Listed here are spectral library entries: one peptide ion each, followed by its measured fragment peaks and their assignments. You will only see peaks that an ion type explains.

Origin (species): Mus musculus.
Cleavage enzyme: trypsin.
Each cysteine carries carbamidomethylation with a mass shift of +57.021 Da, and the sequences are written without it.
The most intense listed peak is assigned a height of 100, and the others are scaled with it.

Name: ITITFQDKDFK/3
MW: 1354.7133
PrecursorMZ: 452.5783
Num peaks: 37
101.071 9 immonium Q
120.081 28 immonium F
129.102 27 y1-H2O
130.086 11 y1-NH3
147.113 19 y1
187.144 100 a2
197.128 10 b2-H2O
215.139 35 b2
221.128 20 int(TF-CO)
231.111 4 int(TF-H2O)
244.094 3 int(QD)
244.127 2 int(DK)
249.124 8 int(TF)
276.134 5 int(FQ)
276.169 4 y2-H2O
294.181 43 y2
298.174 4 int(TIT-H2O)
316.185 4 int(TIT)
372.188 3 int(QDK)
377.183 2 int(TFQ)
409.207 5 y3
464.231 8 y7++
492.206 2 int(TFQD)
505.748 2 y8-H2O++
514.754 14 y8++
519.256 2 int(FQDK)
537.307 8 y4
571.296 7 y9++
621.816 6 y10++
652.328 12 y5
762.379 5 y6-H2O
763.362 8 y6-NH3
780.389 13 y6
801.418 3 b7-H2O
927.453 20 y7
1010.491 2 y8-H2O
1028.502 33 y8
Assignment confidence: 99%

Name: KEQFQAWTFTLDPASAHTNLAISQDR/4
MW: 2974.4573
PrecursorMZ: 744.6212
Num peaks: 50
101.071 8 immonium Q
102.055 6 immonium E
110.071 22 immonium H
120.081 79 immonium F
159.091 41 immonium W
169.097 6 int(PA)
175.119 30 y1
187.144 17 int(TL-CO)
197.127 8 int(TL-H2O)
201.123 15 int(IS)
215.139 10 int(TL)
221.128 16 int(TF-CO)
229.118 14 int(LD)
231.113 8 int(TF-H2O)
249.123 16 int(TF)
276.135 7 int(QF)
330.164 11 int(TLD)
386.204 7 b3
464.225 7 int(PASAH)
505.234 24 y4
568.793 8 y10-H2O++
577.798 13 y10++
618.321 19 y5
656.833 13 y12++
661.326 11 b5
689.359 20 y6
692.350 10 y13++
731.869 19 y14-H2O++
732.369 51 b6
740.878 100 y14++
789.395 10 y15-H2O++
789.885 8 y15-NH3++
798.392 33 y15++
802.445 9 y7
854.937 14 y16++
855.432 18 y16++ isotope
905.459 13 y17++
916.484 20 y8
918.448 17 b7
970.956 8 b17-H2O++
978.996 8 y18++
979.496 12 y18++ isotope
1001.483 14 b8-H2O
1017.532 32 y9
1019.498 18 b8
1154.588 15 y10
1166.575 7 b9
1225.627 8 y11
1312.662 7 y12
1480.762 6 y14
Assignment confidence: 99%

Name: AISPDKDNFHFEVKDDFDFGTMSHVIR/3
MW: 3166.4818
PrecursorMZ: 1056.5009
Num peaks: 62
110.071 18 immonium H
120.080 9 immonium F
157.096 7 int(SP-CO)
157.133 98 a2
175.119 41 y1
185.091 8 int(SP)
185.128 81 b2
213.087 9 int(PD)
272.160 27 b3
288.202 16 y2
300.118 12 int(SPD)
341.181 16 int(PDK)
359.154 8 int(DKD)
387.270 12 y3
428.210 7 int(SPDK)
524.330 14 y4
563.273 17 b10++
611.360 26 y5
636.798 10 b11++
701.324 47 b12++
717.317 7 int(PDKDNF)
727.359 14 b7
742.400 25 y6
750.857 19 b13++
814.906 10 b14++
834.395 28 y14++
843.449 23 y7
872.418 10 b15++
883.934 16 y15++
900.471 78 y8
929.939 14 b16++
948.450 14 y16++
966.116 60 y24+++
988.466 13 b9
995.124 74 y25+++
1003.463 10 b17++
1021.989 20 y17++
1047.538 100 y9
1050.496 32 precursor-H2O+++
1060.982 18 b18++
1090.514 19 y18++
1125.530 18 b10
1134.519 9 b19++
1162.563 48 y10
1164.042 8 y19++
1221.072 12 y20++
1221.565 22 y20++ isotope
1270.573 8 b22-NH3++
1272.592 12 b11
1278.584 21 y21++
1309.634 44 y11
1342.636 23 y22++
1400.134 11 y23++
1401.643 16 b12
1424.661 33 y12
1439.648 7 y24-H2O++
1483.683 9 b13-NH3
1492.184 22 y25++
1500.707 11 b13
1539.695 57 y13
1667.789 29 y14
1766.830 11 y15
Assignment confidence: 99%

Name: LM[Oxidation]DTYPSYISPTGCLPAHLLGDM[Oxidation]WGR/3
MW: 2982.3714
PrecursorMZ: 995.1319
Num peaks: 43
110.072 21 immonium H
136.076 61 immonium Y
159.091 15 immonium W
175.119 23 y1
185.092 20 int(PS)
197.128 19 b2-CH4SO
261.126 62 b2
263.070 30 int(M[Oxidation]D)
346.106 34 int(M[Oxidation]DT-H2O)
348.155 49 a3
364.118 19 int(M[Oxidation]DT)
376.153 48 b3
459.188 53 b4-H2O
461.238 17 int(PSYI)
477.201 48 b4
501.255 24 y4-CH4SO
527.182 11 int(M[Oxidation]DTY)
548.269 28 int(PSYIS)
565.258 28 y4
576.266 13 b5-CH4SO
622.250 27 b5-H2O
640.264 25 b5
673.306 14 y6-CH4SO
737.297 28 y6
850.387 29 y7
866.934 20 y16-CH4SO++
867.443 23 y16-CH4SO++ isotope
898.933 55 y16++
910.451 28 y17-CH4SO++
942.447 61 y17++
963.461 34 y8
966.986 10 y18-CH4SO++
998.987 23 y18++
1080.522 14 y19++
1100.532 20 y9
1124.045 13 b20++
1140.569 72 y21-CH4SO++
1163.561 10 y21-H2O++
1172.571 100 y21++
1254.103 13 y22++
1268.617 71 y11
1732.854 18 y16-CH4SO
1796.865 23 y16
Assignment confidence: 99%